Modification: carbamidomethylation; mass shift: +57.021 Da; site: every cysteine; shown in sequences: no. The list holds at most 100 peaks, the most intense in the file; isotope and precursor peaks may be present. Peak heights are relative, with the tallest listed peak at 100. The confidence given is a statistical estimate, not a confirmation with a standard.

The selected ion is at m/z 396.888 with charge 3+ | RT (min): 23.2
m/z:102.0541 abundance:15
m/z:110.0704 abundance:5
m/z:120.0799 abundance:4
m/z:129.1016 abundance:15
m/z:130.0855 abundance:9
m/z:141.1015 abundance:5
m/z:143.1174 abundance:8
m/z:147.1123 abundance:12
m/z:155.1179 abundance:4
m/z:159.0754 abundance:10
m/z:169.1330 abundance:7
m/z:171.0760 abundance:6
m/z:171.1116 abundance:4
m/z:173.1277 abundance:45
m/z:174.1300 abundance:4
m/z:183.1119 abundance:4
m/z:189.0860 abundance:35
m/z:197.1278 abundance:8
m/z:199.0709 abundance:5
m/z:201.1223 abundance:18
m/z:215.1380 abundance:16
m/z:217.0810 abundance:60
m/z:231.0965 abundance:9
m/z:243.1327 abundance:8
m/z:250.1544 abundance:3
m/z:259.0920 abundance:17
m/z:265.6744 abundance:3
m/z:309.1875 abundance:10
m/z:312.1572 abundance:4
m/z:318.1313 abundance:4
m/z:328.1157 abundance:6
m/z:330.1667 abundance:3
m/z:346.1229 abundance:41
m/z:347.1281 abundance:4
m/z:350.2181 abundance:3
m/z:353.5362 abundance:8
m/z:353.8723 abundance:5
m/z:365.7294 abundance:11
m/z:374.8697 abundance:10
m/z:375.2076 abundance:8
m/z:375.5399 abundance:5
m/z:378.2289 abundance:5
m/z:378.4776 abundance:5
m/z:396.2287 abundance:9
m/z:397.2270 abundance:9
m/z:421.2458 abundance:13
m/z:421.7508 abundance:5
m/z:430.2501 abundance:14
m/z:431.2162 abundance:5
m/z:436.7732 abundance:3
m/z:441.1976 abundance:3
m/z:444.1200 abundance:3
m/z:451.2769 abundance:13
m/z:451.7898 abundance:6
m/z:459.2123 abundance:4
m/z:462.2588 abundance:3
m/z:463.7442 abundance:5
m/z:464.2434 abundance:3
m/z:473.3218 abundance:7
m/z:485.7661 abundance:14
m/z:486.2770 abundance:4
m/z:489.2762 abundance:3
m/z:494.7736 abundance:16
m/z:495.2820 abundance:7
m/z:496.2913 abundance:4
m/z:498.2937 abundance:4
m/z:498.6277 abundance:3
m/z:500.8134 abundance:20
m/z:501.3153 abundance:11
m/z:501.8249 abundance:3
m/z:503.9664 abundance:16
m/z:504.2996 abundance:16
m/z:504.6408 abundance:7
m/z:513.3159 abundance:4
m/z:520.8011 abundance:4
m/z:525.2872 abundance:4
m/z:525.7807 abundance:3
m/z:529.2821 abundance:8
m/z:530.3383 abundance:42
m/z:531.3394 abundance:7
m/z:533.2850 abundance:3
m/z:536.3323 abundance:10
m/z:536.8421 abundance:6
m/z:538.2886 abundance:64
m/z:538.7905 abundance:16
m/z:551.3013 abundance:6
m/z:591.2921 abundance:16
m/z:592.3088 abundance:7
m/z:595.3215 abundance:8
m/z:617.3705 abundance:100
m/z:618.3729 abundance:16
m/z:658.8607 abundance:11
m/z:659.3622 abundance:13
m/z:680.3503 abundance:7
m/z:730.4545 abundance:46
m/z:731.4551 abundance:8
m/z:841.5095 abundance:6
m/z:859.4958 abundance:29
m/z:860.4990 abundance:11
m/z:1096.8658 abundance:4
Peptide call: LSEELSGGRLK (85%); else LSEELSGGRIK (15%)
Mass alone cannot separate the I and L versions.
Elemental formula: C50H89N15O18
Bond coverage: 8 of 10
Precursor neutral mass: 1187.642 Da
Annotated peaks (first sequence): 147.11 y1, 473.32 y4, 530.34 y5, 265.67 y5++, 617.37 y6, 309.19 y6++, 730.45 y7, 365.73 y7++, 859.50 y8, 430.25 y8++, 494.77 y9++, 538.29 y10++, 201.12 b2, 330.17 b3, 459.21 b4, 129.10 y1-H2O, 130.09 y1-NH3, 513.32 y5-NH3, 421.25 y8-H2O++, 485.77 y9-H2O++, 529.28 y10-H2O++, 183.11 b2-H2O, 312.16 b3-H2O, 441.20 b4-H2O, 173.13 a2, 189.09 SE-CO internal, 199.07 SE-H2O internal, 215.14 EL-CO internal, 217.08 SE internal, 231.10 EE-CO internal, 243.13 EL internal, 259.09 EE internal, 346.12 SEE internal, 102.05 imm(E), 174.13 a2 iso1, 347.13 SEE internal iso1, 421.75 y8-H2O++ iso1, 531.34 y5 iso1, 538.79 y10++ iso1, 618.37 y6 iso1, 731.46 y7 iso1, 860.50 y8 iso1

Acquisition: The origin of the sample is Homo sapiens. The enzyme used for digestion was trypsin. The technique used to fragment the peptides was HCD.